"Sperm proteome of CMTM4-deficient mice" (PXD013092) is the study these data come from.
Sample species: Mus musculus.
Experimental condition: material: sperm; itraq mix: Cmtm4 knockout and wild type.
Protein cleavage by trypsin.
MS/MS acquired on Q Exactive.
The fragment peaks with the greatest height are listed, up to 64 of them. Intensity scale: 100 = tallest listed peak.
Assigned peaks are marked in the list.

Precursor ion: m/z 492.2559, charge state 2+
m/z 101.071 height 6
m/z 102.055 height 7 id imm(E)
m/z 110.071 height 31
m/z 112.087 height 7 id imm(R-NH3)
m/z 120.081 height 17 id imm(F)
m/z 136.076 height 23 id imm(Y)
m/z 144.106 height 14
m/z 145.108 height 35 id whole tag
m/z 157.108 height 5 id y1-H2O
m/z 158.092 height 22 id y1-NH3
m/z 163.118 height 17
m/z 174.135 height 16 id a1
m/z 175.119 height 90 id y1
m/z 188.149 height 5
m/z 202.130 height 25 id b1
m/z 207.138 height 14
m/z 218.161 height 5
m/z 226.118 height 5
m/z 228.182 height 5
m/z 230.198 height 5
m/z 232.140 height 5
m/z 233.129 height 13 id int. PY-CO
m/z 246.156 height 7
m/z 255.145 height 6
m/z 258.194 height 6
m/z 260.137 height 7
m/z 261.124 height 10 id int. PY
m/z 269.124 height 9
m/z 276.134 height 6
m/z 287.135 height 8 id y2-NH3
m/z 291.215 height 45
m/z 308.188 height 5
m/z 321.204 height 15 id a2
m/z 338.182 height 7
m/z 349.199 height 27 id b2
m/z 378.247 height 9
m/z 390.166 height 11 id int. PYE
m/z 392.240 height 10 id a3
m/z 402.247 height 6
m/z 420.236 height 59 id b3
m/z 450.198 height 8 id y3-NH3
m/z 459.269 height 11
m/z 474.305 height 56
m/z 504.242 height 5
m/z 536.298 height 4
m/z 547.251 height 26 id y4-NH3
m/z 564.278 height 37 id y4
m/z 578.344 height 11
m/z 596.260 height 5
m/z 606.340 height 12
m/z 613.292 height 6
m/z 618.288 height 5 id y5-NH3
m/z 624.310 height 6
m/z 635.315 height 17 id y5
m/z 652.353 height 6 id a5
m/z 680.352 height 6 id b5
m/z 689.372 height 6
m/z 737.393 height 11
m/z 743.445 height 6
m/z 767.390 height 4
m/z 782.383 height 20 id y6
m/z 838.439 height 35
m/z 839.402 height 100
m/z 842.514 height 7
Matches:
- [iTRAQ4plex]-GFAPYER, 98%
Modifications: an iTRAQ 4-plex tag on the N-terminus | Error: -2.2 ppm | Explained intensity: 51% | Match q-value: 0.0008 | Organism: Mus musculus | Neutral mass: 982.497 Da | Peptide ends: one end was not made by the enzyme | Order taken from the database: P4-Y5